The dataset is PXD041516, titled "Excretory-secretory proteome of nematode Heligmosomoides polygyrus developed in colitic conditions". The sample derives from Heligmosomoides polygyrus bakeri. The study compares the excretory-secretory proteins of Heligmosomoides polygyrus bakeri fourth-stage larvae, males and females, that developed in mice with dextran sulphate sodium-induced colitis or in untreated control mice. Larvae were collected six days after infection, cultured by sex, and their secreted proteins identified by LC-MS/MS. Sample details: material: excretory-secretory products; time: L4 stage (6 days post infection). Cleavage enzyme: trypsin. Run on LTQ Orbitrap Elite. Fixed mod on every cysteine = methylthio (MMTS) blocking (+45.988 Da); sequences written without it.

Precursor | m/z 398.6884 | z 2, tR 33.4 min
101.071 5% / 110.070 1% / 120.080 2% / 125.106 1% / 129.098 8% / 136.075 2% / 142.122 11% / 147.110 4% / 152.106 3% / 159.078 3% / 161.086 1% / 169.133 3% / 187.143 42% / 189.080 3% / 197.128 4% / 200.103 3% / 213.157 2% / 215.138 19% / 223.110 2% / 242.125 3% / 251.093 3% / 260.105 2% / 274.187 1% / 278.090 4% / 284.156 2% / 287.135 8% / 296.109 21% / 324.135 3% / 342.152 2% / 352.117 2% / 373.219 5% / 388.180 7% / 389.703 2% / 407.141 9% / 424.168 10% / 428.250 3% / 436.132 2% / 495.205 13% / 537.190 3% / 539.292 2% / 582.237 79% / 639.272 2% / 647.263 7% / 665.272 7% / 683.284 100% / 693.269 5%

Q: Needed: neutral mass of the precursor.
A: The value is 795.362 Da, the product of (m/z − 1.00728) and 2.

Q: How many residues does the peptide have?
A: It has 7 residues.

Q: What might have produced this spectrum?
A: ITSAQCK
ID confidence: secure

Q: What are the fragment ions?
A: 683.284 y6; 582.237 y5; 187.143 a2; 296.109 y2; 215.138 b2; 495.205 y4; 424.168 y3; 407.141 y3-NH3; 287.135 internal SAQ; 388.180 internal TSAQ; 665.272 y6-H2O; 101.071 immonium Q; 197.128 b2-H2O; 159.078 internal SA; 200.103 internal AQ; 436.132 internal SAQC

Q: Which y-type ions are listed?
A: y2, y3, y4, y5 and y6.